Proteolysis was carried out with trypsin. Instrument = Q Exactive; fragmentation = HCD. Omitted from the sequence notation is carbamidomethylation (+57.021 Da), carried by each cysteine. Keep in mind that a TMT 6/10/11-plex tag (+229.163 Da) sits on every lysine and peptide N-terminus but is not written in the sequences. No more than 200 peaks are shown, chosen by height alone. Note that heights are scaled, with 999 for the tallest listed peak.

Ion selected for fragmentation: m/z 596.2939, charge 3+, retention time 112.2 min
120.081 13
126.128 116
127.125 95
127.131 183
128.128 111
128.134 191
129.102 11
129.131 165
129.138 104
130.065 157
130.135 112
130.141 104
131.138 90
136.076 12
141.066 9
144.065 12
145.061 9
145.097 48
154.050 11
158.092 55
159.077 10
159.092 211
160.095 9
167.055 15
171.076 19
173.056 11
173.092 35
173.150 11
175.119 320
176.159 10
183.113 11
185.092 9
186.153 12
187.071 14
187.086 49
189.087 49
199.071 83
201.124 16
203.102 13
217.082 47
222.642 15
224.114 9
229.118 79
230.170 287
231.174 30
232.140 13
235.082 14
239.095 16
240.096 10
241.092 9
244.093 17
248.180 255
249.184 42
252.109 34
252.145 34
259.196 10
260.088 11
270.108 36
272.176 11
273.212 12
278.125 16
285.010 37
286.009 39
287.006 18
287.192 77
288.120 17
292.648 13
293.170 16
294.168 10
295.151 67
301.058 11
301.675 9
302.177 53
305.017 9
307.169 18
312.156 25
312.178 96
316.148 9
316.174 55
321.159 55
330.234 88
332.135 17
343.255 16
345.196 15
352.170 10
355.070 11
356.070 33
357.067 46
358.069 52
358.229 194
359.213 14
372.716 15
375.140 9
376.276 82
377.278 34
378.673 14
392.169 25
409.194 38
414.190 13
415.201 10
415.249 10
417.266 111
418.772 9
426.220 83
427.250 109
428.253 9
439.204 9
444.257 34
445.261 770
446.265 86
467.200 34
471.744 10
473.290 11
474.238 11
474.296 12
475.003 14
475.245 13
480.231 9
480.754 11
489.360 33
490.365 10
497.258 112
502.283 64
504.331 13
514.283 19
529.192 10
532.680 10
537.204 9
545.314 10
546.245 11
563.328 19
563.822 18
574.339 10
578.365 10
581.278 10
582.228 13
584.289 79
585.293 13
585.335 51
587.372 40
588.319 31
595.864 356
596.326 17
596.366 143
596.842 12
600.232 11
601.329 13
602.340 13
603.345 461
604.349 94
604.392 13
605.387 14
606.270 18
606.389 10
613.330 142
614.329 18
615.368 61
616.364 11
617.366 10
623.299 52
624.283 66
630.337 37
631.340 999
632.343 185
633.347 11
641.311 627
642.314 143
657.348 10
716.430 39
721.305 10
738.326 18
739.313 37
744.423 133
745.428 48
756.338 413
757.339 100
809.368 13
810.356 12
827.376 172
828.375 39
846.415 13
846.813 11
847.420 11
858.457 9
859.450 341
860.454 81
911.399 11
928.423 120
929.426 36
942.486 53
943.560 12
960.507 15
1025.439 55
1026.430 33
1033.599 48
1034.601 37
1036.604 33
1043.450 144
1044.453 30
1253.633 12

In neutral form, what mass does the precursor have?
In daltons, 1785.860, from (m/z − 1.00728) × 3.

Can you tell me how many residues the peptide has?
Residues: 15.

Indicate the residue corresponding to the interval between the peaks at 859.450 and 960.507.
The gap equals 101.057 and corresponds to threonine (T), which has a residue mass of 101.048.

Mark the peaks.
  175.119 y1 +R
  312.178 y2 +H
  426.220 y3 +N
  497.258 y4 +A
  584.289 y5 +S
  292.648 y5++
  641.311 y6 +G
  321.159 y6++
  756.338 y7 +D
  378.673 y7++
  827.376 y8 +A
  414.190 y8++
  928.423 y9 +T
  1043.450 y10 +D
  287.192 b1 +G
  358.229 b2 +A
  445.261 b3 +S
  631.340 b4 +W
  744.423 b5 +I
  859.450 b6 +D
  960.507 b7 +T
  158.092 y1-NH3
  294.168 y2-H2O
  295.151 y2-NH3
  409.194 y3-NH3
  480.231 y4-NH3
  623.299 y6-H2O
  624.283 y6-NH3
  312.156 y6-H2O++
  738.326 y7-H2O
  739.313 y7-NH3
  809.368 y8-H2O
  810.356 y8-NH3
  911.399 y9-NH3
  1025.439 y10-H2O
  1026.430 y10-NH3
  427.250 b3-H2O
  613.330 b4-H2O
  942.486 b7-H2O
  259.196 a1
  330.234 a2
  417.266 a3
  603.345 a4
  716.430 a5
  141.066 internal AS-H2O
  145.061 internal GS
  145.097 internal TA-CO
  159.077 internal AS
  173.056 internal DG
  173.092 internal TA
  187.071 internal AD
  189.087 internal DT-CO
  199.071 internal DT-H2O
  201.124 internal ID-CO
  217.082 internal DT
  224.114 internal NH-CO
  229.118 internal ID
  244.093 internal ADG
  252.109 internal NH
  260.088 internal DGS
  270.108 internal DTA-H2O
  288.120 internal DTA
  159.092 immonium W
  230.170 cleaved tag
  126.128 reporter
  127.125 reporter
  127.131 reporter
  128.128 reporter
  128.134 reporter
  129.131 reporter
  129.138 reporter
  130.135 reporter
  130.141 reporter
  131.138 reporter
  160.095 immonium W 13C
  231.174 cleaved tag 13C
  428.253 b3-H2O 13C
  446.265 b3 13C
  585.293 y5 13C
  604.349 a4 13C
  614.329 b4-H2O 13C
  632.343 b4 13C
  633.347 b4 13C2
  642.314 y6 13C
  745.428 b5 13C
  757.339 y7 13C
  828.375 y8 13C
  860.454 b6 13C
  929.426 y9 13C
  1044.453 y10 13C

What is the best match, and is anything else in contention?
GASWIDTADGSANHR (99%)

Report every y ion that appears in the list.
y1, y2, y3, y4, y5, y6, y7, y8, y9 and y10.